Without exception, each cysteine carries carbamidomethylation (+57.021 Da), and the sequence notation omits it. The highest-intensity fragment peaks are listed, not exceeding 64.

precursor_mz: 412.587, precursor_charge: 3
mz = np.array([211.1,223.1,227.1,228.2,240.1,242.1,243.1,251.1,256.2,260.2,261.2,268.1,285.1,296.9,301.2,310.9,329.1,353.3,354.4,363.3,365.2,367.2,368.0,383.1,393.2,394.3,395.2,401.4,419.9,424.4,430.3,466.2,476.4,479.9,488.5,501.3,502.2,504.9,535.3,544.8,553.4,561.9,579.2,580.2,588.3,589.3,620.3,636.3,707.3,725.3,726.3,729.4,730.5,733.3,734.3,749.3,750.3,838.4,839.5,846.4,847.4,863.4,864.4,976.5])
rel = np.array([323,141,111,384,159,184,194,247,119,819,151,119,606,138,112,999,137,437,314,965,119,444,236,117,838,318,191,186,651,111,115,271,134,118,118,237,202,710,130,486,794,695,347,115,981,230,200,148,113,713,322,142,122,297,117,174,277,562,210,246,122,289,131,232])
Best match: LNGILHSAGIIK 99%
Mods: none; Elemental formula: C56H98N16O15; Monoisotopic mass: 1234.7398 Da; Share of listed intensity explained: 47%; Bonds covered: 10 of 11; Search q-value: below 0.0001; From protein: Polyketide synthase PksN (pksN, O31782); Species: Bacillus subtilis; Precursor neutral mass: 1234.739 Da; Order taken from the database: I11-K12
Peaks accounted for:
mz,ion
588.3,y6
363.3,y7++
260.2,y2
725.3,y7
504.9,y10++
561.9,y11++
419.9,y8++
285.1,b3
838.4,y8
228.2,b2
726.3,y7 isotope
863.4,b9
501.3,y5
976.5,b10
589.3,y6 isotope
839.5,y8 isotope
243.1,y2-NH3
476.4,y9++
864.4,b9 isotope
268.1,b3-NH3
479.9,b10-H2O++
430.3,y4

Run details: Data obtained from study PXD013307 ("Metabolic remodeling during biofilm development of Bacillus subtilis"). The material is from Bacillus subtilis subsp. subtilis NCIB 3610 = ATCC 6051 = DSM 10. Digestion protease: trypsin. Fragmentation was carried out by HCD. Expect fragment mass errors of up to 0.5 m/z.